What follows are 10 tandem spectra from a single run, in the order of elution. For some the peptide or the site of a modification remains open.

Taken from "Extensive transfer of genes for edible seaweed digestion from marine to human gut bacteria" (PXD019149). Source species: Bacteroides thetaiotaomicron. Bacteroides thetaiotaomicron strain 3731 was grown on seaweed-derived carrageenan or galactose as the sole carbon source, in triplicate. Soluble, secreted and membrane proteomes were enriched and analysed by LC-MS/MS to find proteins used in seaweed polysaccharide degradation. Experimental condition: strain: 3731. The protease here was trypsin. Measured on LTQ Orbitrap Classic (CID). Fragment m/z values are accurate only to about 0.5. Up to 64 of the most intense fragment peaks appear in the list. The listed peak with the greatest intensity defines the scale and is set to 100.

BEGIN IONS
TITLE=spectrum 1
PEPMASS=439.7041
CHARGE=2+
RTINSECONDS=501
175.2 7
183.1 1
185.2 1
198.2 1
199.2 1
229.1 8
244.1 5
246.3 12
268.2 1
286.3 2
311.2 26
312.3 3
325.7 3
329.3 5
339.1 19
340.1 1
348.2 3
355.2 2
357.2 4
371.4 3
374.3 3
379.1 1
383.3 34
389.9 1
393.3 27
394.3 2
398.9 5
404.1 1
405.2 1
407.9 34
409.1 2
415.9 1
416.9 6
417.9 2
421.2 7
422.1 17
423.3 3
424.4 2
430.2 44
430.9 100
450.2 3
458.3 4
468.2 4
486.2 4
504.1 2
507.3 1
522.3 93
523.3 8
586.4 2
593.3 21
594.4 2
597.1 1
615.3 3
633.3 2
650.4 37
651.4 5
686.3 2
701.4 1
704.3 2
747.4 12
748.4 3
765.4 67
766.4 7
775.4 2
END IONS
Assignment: LN[+0.9840]GAEM[+15.9949]AR
Chance of being right: 0.99
Calculated monoisotopic mass: 877.3964 Da; Error: -3.1 ppm; Explained intensity: 71%; Protein's organism: Bacteroides thetaiotaomicron; Neutral mass: 877.394 Da
Assigned peaks: 175.2 (y1), 229.1 (b2), 246.3 (y2), 286.3 (b3), 325.7 (y6++), 329.3 (a4), 339.1 (b4-H2O), 357.2 (b4), 383.3 (y7++), 393.3 (y3), 394.3 (y3 iso1), 430.9 (p-H2O++), 458.3 (a5), 468.2 (b5-H2O), 486.2 (b5), 522.3 (y4), 523.3 (y4 iso1), 593.3 (y5), 594.4 (y5 iso1), 615.3 (b6-H2O), 650.4 (y6), 651.4 (y6 iso1), 686.3 (b7-H2O), 704.3 (b7), 747.4 (y7-H2O), 765.4 (y7), 766.4 (y7 iso1)

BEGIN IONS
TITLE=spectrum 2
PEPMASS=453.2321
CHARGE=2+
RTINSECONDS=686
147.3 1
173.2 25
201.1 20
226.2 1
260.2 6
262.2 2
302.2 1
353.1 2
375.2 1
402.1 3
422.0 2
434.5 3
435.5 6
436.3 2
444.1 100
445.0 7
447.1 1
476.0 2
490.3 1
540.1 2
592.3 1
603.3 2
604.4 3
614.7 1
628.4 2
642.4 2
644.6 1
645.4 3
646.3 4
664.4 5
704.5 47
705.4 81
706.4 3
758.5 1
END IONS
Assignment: TVTNN[+0.9840]DLK
Chance of being right: 0.85
Alternatives: TVTN[+0.9840]NDLK, probability 0.15
Calculated monoisotopic mass: 904.4502 Da; Error: -0.6 ppm; Explained intensity: 71%; Protein's organism: Bacteroides thetaiotaomicron; Neutral mass: 904.450 Da
Assigned peaks for the leading candidate: 173.2 (a2), 201.1 (b2), 260.2 (y2), 375.2 (y3), 444.1 (p-H2O++), 604.4 (y5), 646.3 (b6), 705.4 (y6), 706.4 (y6 iso1)

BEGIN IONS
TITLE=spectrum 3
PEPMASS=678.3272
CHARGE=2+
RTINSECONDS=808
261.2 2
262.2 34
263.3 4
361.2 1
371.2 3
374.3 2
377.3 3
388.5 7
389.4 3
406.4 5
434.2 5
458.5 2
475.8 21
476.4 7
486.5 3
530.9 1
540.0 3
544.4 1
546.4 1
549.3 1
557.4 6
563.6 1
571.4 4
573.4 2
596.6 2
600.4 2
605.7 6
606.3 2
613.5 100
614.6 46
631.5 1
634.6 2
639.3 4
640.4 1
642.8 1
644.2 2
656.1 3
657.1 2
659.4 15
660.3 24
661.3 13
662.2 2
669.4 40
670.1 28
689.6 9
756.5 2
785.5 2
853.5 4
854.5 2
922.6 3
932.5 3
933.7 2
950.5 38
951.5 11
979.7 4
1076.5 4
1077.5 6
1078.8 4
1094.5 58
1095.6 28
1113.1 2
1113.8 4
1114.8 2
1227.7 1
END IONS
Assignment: KNYPPGQHGN[+0.9840]SR
Chance of being right: 0.99
Calculated monoisotopic mass: 1354.6378 Da; Error: +1.5 ppm; Explained intensity: 49%; Protein's organism: Bacteroides thetaiotaomicron; Neutral mass: 1354.640 Da
Assigned peaks: 262.2 (y2), 377.3 (y3), 406.4 (b3), 434.2 (y4), 475.8 (y9++), 486.5 (b4-NH3), 557.4 (y10++), 571.4 (y5), 600.4 (b5), 639.3 (b6-H2O), 669.4 (p-H2O++), 756.5 (y7), 785.5 (b7), 853.5 (y8), 854.5 (y8 iso1), 922.6 (b8), 932.5 (y9-H2O), 950.5 (y9), 951.5 (y9 iso1), 979.7 (b9), 1076.5 (b10-H2O), 1077.5 (b10-NH3), 1094.5 (b10), 1095.6 (b10 iso1), 1113.8 (y10), 1114.8 (y10 iso1)

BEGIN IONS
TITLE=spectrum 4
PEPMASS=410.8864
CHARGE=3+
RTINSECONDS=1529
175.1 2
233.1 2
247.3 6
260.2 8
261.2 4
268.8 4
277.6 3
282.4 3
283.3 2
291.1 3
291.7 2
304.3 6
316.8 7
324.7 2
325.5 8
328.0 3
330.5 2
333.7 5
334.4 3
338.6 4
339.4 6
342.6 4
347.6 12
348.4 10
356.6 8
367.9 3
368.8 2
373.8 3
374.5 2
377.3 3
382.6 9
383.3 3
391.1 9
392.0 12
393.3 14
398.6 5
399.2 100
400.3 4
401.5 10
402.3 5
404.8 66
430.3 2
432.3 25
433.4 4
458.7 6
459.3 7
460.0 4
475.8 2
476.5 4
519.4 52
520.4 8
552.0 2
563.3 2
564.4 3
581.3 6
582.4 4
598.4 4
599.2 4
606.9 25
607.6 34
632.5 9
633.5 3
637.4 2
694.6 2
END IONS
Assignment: QKN[+0.9840]LNLSQER
Chance of being right: 0.70
Alternatives: QKNLN[+0.9840]LSQER, probability 0.20; Q[+0.9840]KNLNLSQER, probability 0.10
Neutral mass: 1229.637 Da
Assigned peaks for the leading candidate: 304.3 (y2), 432.3 (y3), 433.4 (y3 iso1), 519.4 (y4), 520.4 (y4 iso1), 632.5 (y5), 633.5 (y5 iso1)

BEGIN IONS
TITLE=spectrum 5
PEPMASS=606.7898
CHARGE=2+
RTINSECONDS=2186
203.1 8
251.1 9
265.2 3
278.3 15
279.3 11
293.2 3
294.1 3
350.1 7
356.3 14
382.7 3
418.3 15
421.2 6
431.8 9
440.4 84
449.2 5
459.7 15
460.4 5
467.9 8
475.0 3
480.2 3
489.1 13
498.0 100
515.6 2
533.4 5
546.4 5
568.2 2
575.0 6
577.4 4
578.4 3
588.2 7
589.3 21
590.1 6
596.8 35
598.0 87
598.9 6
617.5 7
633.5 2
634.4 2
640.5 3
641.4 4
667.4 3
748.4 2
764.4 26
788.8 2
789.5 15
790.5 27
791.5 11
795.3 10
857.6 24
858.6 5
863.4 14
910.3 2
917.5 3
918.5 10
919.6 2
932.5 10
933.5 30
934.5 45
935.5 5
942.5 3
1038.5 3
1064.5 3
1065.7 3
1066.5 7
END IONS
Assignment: FMAVM[+15.9949]AQN[+0.9840]GVK
Chance of being right: 0.98
Calculated monoisotopic mass: 1211.5679 Da; Error: -2.3 ppm; Explained intensity: 33%; Protein's organism: Bacteroides thetaiotaomicron; Neutral mass: 1211.565 Da
Assigned peaks: 251.1 (a2), 350.1 (b3), 382.7 (y7++), 418.3 (y4), 421.2 (a4), 449.2 (b4), 467.9 (y9++), 533.4 (y10++), 546.4 (y5), 598.0 (p-H2O++), 667.4 (b6), 764.4 (y7), 795.3 (b7), 863.4 (y8), 910.3 (b8), 917.5 (y9-NH3), 934.5 (y9), 935.5 (y9 iso1), 1038.5 (a10), 1066.5 (b10)

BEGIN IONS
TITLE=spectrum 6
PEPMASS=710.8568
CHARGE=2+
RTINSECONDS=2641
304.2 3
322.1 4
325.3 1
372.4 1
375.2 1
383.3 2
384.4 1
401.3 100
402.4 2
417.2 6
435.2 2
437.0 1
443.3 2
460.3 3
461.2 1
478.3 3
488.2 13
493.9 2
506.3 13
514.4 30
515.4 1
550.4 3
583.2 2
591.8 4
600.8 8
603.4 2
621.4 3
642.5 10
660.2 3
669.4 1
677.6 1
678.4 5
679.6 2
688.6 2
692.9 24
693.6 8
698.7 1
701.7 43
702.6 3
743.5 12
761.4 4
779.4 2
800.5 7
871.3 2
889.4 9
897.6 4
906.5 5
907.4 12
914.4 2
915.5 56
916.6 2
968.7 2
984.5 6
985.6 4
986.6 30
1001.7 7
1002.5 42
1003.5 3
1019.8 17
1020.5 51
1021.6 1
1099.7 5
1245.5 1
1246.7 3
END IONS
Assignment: GYTLAN[+0.9840]GTQIPER
Chance of being right: 0.99
Calculated monoisotopic mass: 1419.6994 Da; Error: -0.3 ppm; Explained intensity: 81%; Protein's organism: Bacteroides thetaiotaomicron; Neutral mass: 1419.699 Da
Assigned peaks: 322.1 (b3), 383.3 (y3-H2O), 401.3 (y3), 402.4 (y3 iso1), 417.2 (b4-H2O), 435.2 (b4), 478.3 (a5), 488.2 (b5-H2O), 493.9 (y9++), 506.3 (b5), 514.4 (y4), 515.4 (y4 iso1), 550.4 (y10++), 600.8 (y11++), 603.4 (b6-H2O), 621.4 (b6), 642.5 (y5), 678.4 (b7), 701.7 (p-H2O++), 743.5 (y6), 761.4 (b8-H2O), 779.4 (b8), 800.5 (y7), 889.4 (b9-H2O), 897.6 (y8-H2O), 907.4 (b9), 915.5 (y8), 916.6 (y8 iso1), 968.7 (y9-H2O), 986.6 (y9), 1002.5 (b10-H2O), 1020.5 (b10), 1021.6 (b10 iso1), 1246.7 (b12)

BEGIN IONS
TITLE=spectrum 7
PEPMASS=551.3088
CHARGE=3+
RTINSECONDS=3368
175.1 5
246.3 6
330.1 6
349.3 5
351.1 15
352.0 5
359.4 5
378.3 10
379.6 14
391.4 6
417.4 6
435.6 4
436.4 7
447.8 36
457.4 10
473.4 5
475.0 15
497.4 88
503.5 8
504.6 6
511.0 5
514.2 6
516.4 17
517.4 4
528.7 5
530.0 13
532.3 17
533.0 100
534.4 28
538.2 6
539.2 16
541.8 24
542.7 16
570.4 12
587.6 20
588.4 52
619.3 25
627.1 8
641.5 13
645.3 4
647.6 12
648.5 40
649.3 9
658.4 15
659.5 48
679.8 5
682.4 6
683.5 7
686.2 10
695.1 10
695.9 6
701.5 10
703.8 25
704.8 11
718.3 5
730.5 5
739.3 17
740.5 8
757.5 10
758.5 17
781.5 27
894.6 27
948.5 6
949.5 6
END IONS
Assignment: RPELDAVIVAN[+0.9840]NIAR
Chance of being right: 0.60
Alternatives: RPELDAVIVANN[+0.9840]IAR, probability 0.40
Protein's organism: Bacteroides thetaiotaomicron; Neutral mass: 1650.905 Da
Assigned peaks for the leading candidate: 175.1 (y1), 246.3 (y2), 359.4 (y3), 391.4 (b7++), 436.4 (y8++), 447.8 (b8++), 473.4 (y4), 497.4 (b9++), 533.0 (b10++), 588.4 (y5), 641.5 (y6-H2O), 647.6 (b12++), 659.5 (y6), 682.4 (b6), 695.1 (b13-H2O++), 703.8 (b13++), 730.5 (b14-H2O++), 758.5 (y7), 781.5 (b7), 894.6 (b8)

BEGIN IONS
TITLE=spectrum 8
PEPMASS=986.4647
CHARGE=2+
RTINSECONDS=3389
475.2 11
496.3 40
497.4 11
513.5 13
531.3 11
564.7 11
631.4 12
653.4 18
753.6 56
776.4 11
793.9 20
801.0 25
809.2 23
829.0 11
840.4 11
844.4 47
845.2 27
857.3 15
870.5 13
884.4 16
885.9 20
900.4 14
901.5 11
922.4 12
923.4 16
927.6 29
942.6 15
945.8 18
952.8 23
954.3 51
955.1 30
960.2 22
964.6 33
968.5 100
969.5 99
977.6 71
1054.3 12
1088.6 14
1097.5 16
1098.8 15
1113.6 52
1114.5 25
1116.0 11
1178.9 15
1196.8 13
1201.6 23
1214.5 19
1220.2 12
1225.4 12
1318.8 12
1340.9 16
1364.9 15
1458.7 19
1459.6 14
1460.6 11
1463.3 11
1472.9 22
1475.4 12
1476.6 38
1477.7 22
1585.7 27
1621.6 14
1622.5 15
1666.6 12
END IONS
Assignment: GQVTN[+0.9840]M[+15.9949]GAVNVMTGVYTGR
Chance of being right: 0.45
Alternatives: GQVTNMGAVN[+0.9840]VM[+15.9949]TGVYTGR, probability 0.15; something unlisted, probability 0.40
Neutral mass: 1970.915 Da
Assigned peaks for the leading candidate: 496.3 (y4), 497.4 (y4 iso1), 631.4 (b6-NH3), 753.6 (y7), 776.4 (b8), 793.9 (y15++), 844.4 (y16++), 857.3 (b9-H2O), 884.4 (y8), 977.6 (p-H2O++), 1088.6 (b11), 1097.5 (y10), 1196.8 (y11), 1201.6 (b12-H2O), 1458.7 (b15-H2O), 1459.6 (b15-H2O iso1), 1476.6 (b15), 1477.7 (b15 iso1), 1621.6 (b16-H2O)

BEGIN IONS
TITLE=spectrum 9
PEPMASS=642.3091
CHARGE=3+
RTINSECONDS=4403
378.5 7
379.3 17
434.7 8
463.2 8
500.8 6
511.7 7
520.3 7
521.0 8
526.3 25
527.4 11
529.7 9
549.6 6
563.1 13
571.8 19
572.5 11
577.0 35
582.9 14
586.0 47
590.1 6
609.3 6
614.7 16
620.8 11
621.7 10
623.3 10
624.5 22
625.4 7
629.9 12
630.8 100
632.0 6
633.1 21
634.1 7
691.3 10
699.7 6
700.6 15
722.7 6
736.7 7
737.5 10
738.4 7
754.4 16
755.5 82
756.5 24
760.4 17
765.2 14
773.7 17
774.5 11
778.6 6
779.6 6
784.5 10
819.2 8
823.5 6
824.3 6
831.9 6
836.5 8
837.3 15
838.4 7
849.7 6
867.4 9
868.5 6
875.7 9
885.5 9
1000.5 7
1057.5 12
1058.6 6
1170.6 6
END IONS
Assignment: ADVLHYSVDGLNN[+0.9840]FGFR
Chance of being right: 0.60
Alternatives: ADVLHYSVDGLN[+0.9840]NFGFR, probability 0.35
Neutral mass: 1923.905 Da
Assigned peaks for the leading candidate: 379.3 (y3), 463.2 (y8++), 500.8 (b9++), 521.0 (y9++), 526.3 (y4), 527.4 (y4 iso1), 529.7 (b10++), 577.0 (b11-H2O++), 586.0 (b11++), 623.3 (y5-H2O), 700.6 (b13++), 755.5 (y6), 756.5 (y6 iso1), 885.5 (b8), 1000.5 (b9), 1057.5 (b10), 1058.6 (b10 iso1), 1170.6 (b11)

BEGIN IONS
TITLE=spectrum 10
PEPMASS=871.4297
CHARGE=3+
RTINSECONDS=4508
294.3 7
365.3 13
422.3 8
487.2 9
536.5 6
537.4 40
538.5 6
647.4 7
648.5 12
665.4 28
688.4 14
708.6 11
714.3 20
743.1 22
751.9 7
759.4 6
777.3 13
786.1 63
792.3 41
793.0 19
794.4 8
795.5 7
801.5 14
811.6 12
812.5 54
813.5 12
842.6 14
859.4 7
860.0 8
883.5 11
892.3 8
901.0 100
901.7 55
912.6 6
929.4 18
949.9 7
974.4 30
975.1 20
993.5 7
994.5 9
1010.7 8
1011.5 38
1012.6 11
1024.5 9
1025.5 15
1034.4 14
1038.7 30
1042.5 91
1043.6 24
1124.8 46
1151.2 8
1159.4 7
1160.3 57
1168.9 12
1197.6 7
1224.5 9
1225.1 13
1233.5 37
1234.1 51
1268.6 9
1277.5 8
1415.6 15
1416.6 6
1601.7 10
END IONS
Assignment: M[+15.9949]EPILNSQLPEFSVQAFQN[+0.9840]GAFK
Chance of being right: 0.95
Calculated monoisotopic mass: 2611.2628 Da; Error: +1.7 ppm; Explained intensity: 78%; Protein's organism: Bacteroides thetaiotaomicron; Neutral mass: 2611.267 Da
Assigned peaks: 294.3 (y2), 365.3 (y3), 422.3 (y4), 487.2 (b4), 537.4 (y5), 538.5 (y5 iso1), 647.4 (y6-H2O), 648.5 (y6-NH3), 665.4 (y6), 708.6 (b12++), 714.3 (b6), 743.1 (b13-H2O++), 751.9 (b13++), 786.1 (y14++), 792.3 (b14-H2O++), 794.4 (y7-H2O), 801.5 (b7 or b14++), 812.5 (y7), 813.5 (y7 iso1), 842.6 (y15++), 883.5 (y8), 901.0 (b16++), 912.6 (b8-NH3), 929.4 (b8), 949.9 (y17++), 974.4 (b17++), 993.5 (y9-H2O), 994.5 (y9-NH3), 1011.5 (y9), 1012.6 (y9 iso1), 1024.5 (b9-H2O), 1025.5 (b9-NH3), 1038.7 (b18++), 1042.5 (b9), 1043.6 (b9 iso1), 1124.8 (b20++), 1151.2 (b21-H2O++), 1160.3 (b21++), 1168.9 (y21++), 1197.6 (y11), 1233.5 (y22++ or b22++), 1268.6 (b11), 1415.6 (b12), 1416.6 (b12 iso1), 1601.7 (b14)